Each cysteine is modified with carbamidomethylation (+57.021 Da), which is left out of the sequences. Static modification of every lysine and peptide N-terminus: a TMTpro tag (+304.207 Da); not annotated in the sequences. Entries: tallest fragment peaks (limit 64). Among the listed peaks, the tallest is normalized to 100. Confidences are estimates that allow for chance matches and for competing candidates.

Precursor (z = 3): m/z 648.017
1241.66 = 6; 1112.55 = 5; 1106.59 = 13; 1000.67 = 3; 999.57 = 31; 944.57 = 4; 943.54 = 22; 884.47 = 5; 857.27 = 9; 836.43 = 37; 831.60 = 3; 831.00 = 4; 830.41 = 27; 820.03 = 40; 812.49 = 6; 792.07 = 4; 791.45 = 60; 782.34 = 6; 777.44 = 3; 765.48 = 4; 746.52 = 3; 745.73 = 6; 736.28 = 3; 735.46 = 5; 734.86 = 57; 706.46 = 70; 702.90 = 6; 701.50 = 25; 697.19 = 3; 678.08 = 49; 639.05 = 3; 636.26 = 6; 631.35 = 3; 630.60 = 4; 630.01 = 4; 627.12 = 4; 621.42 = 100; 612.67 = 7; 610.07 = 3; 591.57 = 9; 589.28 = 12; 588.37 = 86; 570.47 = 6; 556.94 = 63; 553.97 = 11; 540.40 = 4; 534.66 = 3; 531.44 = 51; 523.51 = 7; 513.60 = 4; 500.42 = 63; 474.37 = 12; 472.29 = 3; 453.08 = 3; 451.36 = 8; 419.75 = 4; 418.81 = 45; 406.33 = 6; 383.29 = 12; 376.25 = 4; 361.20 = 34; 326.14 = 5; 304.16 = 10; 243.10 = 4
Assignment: AFQNAYLELGGLGER (confidence 0.99)
Modified residues: only the fixed ones
Molecular formula: C81[13C]7H137N21[15N]2O26
Monoisotopic mass: 1941.0281 Da
Intensity explained: 86%
Bonds covered: 12 of 14
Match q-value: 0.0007
Residues the ladder does not order: F2-N4
Ions assigned: 304.16 y2+, 361.20 y3+, 376.25 b1+, 383.29 b4++, 418.81 b5++, 472.29 y9++, 474.37 y4+, 500.42 b6++, 531.44 y5+, 553.97 y10++, 556.94 b7++, 588.37 y6+, 621.42 b8++, 678.08 b9++, 701.50 y7+ or y13-H2O++, 706.46 b10++, 734.86 b11++, 765.48 b4+, 791.45 b12++, 812.49 y8-H2O+, 820.03 b13++, 830.41 y8+, 836.43 b5+, 884.47 b14++, 943.54 y9+, 944.57 y9+ isotope, 999.57 b6+, 1000.67 b6+ isotope, 1106.59 y10+, 1112.55 b7+, 1241.66 b8+

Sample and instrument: The sample analysed here came from Mus musculus. Digest: trypsin. Recorded with CID fragmentation (instrument: Orbitrap Eclipse). The fragment scans are low resolution (about ±0.5 m/z).